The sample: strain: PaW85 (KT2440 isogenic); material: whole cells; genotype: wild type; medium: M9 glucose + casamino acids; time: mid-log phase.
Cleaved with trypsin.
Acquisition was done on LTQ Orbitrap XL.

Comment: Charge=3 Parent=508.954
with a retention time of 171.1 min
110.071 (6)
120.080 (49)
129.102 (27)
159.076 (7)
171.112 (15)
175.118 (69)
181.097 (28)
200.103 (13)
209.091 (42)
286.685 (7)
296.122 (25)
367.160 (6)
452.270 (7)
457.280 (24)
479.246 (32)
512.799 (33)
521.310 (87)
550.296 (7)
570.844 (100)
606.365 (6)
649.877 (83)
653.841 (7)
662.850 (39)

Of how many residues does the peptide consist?
Peptide length = 13 residues.

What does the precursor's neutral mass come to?
M = (m/z − 1.00728) × 3 = 1523.840 Da.

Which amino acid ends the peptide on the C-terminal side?
R, that is, arginine.

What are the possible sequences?
EPSAVQLIDQLRR
Est. probability: 0.99
Runners-up: none

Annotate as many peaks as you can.
159.08 is internal-SA | 171.11 is internal-AV | 175.12 is y1 | 209.09 is b2-H2O | 286.69 is y4 2+ | 296.12 is b3-H2O | 367.16 is b4-H2O | 457.28 is y7 2+ | 512.80 is y8-NH3 2+ | 521.31 is y8 2+ | 570.84 is y9 2+ | 606.37 is y10 2+ | 649.88 is y11 2+

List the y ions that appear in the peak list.
y1, y4, y7, y8, y9, y10 and y11.

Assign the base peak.
m/z: 570.844 | Ion: y9 2+ | Description: the last 9 residues (VQLIDQLRR), charge 2+